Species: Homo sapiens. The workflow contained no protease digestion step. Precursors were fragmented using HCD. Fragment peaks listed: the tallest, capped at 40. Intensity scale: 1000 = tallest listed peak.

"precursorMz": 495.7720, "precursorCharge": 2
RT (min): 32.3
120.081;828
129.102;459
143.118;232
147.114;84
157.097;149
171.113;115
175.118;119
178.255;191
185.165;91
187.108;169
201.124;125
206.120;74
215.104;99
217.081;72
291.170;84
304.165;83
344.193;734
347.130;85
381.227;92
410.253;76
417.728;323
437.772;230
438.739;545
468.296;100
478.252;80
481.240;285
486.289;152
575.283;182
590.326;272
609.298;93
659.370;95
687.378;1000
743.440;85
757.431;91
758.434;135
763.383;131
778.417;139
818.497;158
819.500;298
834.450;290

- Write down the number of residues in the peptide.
  9 amino acid residues.

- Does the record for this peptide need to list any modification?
  No, nothing to report.

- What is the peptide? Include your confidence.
  GVFPSKAER
Estimated probability: 99%

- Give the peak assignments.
  175.118 y1, 590.326 y5, 834.450 y7, 417.728 y7(2+), 157.097 b2, 304.165 b3, 687.378 b7, 344.193 b7(2+), 129.102 a2, 120.081 immonium F